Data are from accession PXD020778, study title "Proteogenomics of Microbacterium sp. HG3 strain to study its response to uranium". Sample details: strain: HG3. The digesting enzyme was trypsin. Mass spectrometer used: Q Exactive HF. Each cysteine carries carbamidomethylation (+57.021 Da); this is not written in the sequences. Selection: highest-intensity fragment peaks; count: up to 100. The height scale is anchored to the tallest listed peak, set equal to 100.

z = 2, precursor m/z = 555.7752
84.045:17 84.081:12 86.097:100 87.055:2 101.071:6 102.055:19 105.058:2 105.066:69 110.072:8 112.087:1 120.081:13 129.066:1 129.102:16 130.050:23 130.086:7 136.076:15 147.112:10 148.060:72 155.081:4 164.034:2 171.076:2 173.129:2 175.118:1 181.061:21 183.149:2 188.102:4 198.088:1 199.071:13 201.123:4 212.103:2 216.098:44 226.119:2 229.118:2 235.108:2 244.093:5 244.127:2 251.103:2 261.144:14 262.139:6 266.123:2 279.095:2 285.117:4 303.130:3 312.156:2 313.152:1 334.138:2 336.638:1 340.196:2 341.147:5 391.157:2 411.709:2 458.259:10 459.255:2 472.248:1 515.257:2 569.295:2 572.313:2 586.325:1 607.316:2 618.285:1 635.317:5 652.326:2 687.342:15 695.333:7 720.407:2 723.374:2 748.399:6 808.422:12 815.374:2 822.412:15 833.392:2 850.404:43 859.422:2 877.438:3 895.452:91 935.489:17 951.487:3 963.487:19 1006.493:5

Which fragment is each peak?
y1 +E 148.060, y2 +L 261.144, y5 +RDY 695.333, y6 +L 808.422, y7 +S 895.452, b2 +SQ 216.098, b3 +S 303.130, b5 +LR 572.313, b6 +D 687.342, b7 +Y 850.404, b8 +L 963.487, y1-H2O 130.050, y7-H2O 877.438, b2-H2O 198.088, b2-NH3 199.071, b3-H2O 285.117, a2 188.102, a7 822.412, a8 935.489, int. SL-CO 173.129, int. SL 201.123, int. DY-CO 251.103, int. DY 279.095, int. SLRD 472.248, immonium E-H2O 84.045, immonium L/I 86.097, immonium Q 101.071, immonium E 102.055, immonium R-NH3 112.087, immonium Y 136.076

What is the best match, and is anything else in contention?
SQSLRDYLE, high

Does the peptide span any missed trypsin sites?
1, C-terminal to R5.

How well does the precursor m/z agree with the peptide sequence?
Calc. m/z 555.7749, error +0.5 ppm.